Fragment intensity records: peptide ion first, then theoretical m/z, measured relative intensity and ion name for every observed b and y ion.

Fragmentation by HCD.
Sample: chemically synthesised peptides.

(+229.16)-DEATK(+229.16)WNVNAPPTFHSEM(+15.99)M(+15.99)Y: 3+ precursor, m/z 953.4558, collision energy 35
(182.081,2) "y1",(329.117,7) "y2",(345.197,17) "b1",(474.240,9) "b2",(476.152,6) "y3",
(502.295,16) "b5++",(545.277,5) "b3",(595.335,11) "b6++",(646.325,4) "b4",(652.356,57) "b7++",
(701.890,28) "b8++",(758.912,85) "b9++",(794.430,100) "b10++",(829.286,2) "y6",(842.957,9) "b11++",
(891.483,1) "b12++",(942.007,12) "b13++",(1003.582,3) "b5",(1015.541,7) "b14++",(1084.070,3) "b15++",
(1271.507,2) "y10",(1303.705,4) "b7",(1402.773,2) "b8",(1516.816,4) "b9",(1587.853,7) "b10"

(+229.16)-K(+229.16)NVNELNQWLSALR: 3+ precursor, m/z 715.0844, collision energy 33
(175.119,37) "y1",(288.203,5) "y2",(294.218,8) "b1++",(351.239,22) "b2++",(359.240,6) "y3",
(400.773,29) "b3++",(446.272,23) "y4",(457.795,30) "b4++",(522.316,100) "b5++",(559.356,29) "y5",
(578.858,51) "b6++",(587.428,3) "b1",(635.880,48) "b7++",(699.909,81) "b8++",(745.436,31) "y6",
(792.949,21) "b9++",(849.491,12) "b10++",(873.494,15) "y7",(893.007,7) "b11++",(914.582,3) "b4",
(928.525,5) "b12++",(985.067,11) "b13++",(987.537,28) "y8",(1100.621,14) "y9",(1156.709,3) "b6",
(1229.664,4) "y10",(1270.752,3) "b7",(1343.707,8) "y11"

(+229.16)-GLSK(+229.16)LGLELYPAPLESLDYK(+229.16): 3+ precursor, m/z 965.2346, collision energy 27
(539.339,12) "y2",(564.381,4) "b7++",(597.334,16) "y8++",(628.903,16) "b8++",(654.366,4) "y3",
(681.379,20) "y10++",(685.445,36) "b9++",(762.911,4) "y11++",(766.976,100) "b10++",(815.503,4) "b11++",
(851.021,28) "b12++",(854.482,4) "y5",(1178.182,4) "b18++",(1193.661,8) "y8",(1361.751,16) "y10",
(1532.945,4) "b10"

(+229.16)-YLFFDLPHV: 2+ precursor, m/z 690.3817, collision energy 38
(255.145,31) "y2",(352.198,33) "y3",(393.234,15) "b1",(465.282,3) "y4",(506.318,19) "b2",
(631.842,1) "b8++",(653.386,24) "b3",(800.454,7) "b4",(915.481,100) "b5",(1028.565,24) "b6"

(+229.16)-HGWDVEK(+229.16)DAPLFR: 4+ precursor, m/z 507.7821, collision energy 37
(175.119,21) "y1",(184.118,20) "b1++",(212.629,5) "b2++",(266.666,11) "y4++",(305.669,27) "b3++",
(322.187,8) "y2",(363.182,100) "b4++",(367.229,28) "b1",(412.716,5) "b5++",(424.251,43) "b2",
(435.271,11) "y3",(437.580,2) "b7+++",(475.922,5) "b8+++",(477.238,2) "b6++",(532.324,52) "y4",
(538.327,34) "y7++",(602.848,58) "y8++",(603.361,84) "y5",(610.330,10) "b3",(652.382,39) "y9++",
(655.867,1) "b7++",(709.896,42) "y10++",(713.380,11) "b8++",(718.388,12) "y6",(725.357,50) "b4",
(748.899,4) "b9++",(802.935,2) "y11++",(824.425,4) "b5",(831.446,1) "y12++"

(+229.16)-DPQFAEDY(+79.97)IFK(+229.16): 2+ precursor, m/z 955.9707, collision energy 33
(345.197,100) "b1",(376.276,35) "y1",(442.250,3) "b2",(523.344,18) "y2",(570.308,14) "b3",
(636.428,8) "y3",(717.377,14) "b4",(783.876,13) "y10++",(788.414,9) "b5",(879.458,19) "y4",
(917.457,7) "b6",(994.485,9) "y5",(1032.484,16) "b7",(1123.527,3) "y6",(1194.565,9) "y7",
(1275.513,3) "b8",(1341.633,8) "y8",(1388.597,4) "b9",(1535.666,2) "b10",(1566.744,28) "y10"

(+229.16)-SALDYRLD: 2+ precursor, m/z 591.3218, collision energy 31
(247.129,3) "y2",(317.202,3) "b1",(388.239,4) "b2",(468.261,28) "b6++",(501.323,6) "b3",
(524.803,11) "b7++",(566.293,93) "y4",(616.350,100) "b4",(779.414,3) "b5",(865.441,2) "y7"

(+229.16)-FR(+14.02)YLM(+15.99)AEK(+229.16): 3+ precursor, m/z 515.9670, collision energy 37
(274.181,21) "b2++",(288.681,2) "y3++",(355.713,7) "b3++",(376.276,64) "y1",(377.239,18) "b1",
(412.255,10) "b4++",(485.773,4) "b5++",(505.318,71) "y2",(521.291,2) "b6++",(576.355,100) "y3",
(585.331,2) "y7++",(585.813,3) "b7++",(723.391,11) "y4",(1169.655,5) "y7",(1170.618,6) "b7"

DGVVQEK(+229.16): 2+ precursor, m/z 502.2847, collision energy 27
(173.056,6) "b2",(272.124,97) "b3",(366.726,43) "y4++",(371.193,21) "b4",(376.276,33) "y1",
(499.251,5) "b5",(505.318,64) "y2",(633.377,100) "y3",(732.445,35) "y4"

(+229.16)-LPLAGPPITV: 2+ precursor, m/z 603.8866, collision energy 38
(118.086,2) "y1",(219.134,16) "y2",(343.254,20) "b1",(429.271,1) "y4",(440.307,2) "b2",
(526.324,5) "y5",(553.391,14) "b3",(624.428,14) "b4",(681.450,100) "b5",(778.502,3) "b6",
(988.639,4) "b8"

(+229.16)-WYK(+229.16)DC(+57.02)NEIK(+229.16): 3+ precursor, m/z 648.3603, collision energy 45
(376.276,100) "y1",(416.250,61) "b1",(468.789,4) "b3++",(489.360,43) "y2",(526.302,31) "b4++",
(579.313,29) "b2",(606.318,6) "b5++",(618.402,17) "y3",(663.339,16) "b6++",(682.884,4) "y7++",
(727.861,12) "b7++",(732.445,12) "y4",(764.416,8) "y8++",(892.476,27) "y5",(1007.503,15) "y6",
(1051.598,5) "b4",(1325.671,4) "b6"

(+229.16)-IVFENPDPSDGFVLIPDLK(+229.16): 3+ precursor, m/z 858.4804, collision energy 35
(343.254,8) "b1",(351.223,8) "y4++",(376.276,14) "y1",(442.323,10) "b2",(489.360,33) "y2",
(589.391,7) "b3",(604.387,7) "y3",(701.440,100) "y4",(718.434,14) "b4",(814.524,13) "y5",
(832.477,36) "b5",(927.608,11) "y6",(1044.556,66) "b7",(1228.641,2) "b9",(1343.668,3) "b10",
(1400.690,7) "b11",(1547.758,3) "b12",(1646.826,1) "b13",(1759.910,1) "b14"

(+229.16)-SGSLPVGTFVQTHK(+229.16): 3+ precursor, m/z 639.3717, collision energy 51
(257.171,8) "y2++",(307.695,1) "y3++",(317.202,8) "b1",(374.224,15) "b2",(376.276,43) "y1",
(461.256,96) "b3",(513.335,16) "y2",(574.340,100) "b4",(614.382,7) "y3",(671.393,6) "b5",
(770.461,8) "b6",(827.482,9) "b7",(928.530,2) "b8"